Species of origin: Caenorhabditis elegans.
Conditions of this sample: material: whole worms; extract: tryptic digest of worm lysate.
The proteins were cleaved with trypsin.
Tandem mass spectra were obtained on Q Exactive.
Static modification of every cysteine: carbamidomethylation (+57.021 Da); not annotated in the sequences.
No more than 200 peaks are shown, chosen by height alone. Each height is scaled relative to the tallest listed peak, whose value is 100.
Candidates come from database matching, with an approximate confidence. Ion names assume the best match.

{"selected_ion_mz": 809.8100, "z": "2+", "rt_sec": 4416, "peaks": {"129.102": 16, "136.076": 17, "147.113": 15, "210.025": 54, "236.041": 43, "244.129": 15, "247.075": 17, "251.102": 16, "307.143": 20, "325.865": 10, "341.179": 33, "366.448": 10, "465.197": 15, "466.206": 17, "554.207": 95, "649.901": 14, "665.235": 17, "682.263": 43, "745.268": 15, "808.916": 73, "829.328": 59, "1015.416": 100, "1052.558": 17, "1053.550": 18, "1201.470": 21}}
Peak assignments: 147.113 [y1], 307.143 [y2], 554.207 [y4], 682.263 [y5], 829.328 [y6], 1015.416 [y7], 1201.470 [y9], 247.075 [b2], 129.102 [y1-H2O], 665.235 [y5-NH3]
Interpretation: MDGNGEWFQSCCK (0.99)
Modified residues: only the fixed ones | Formula: C66H95N19O23S3 | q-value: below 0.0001 | Species: Caenorhabditis elegans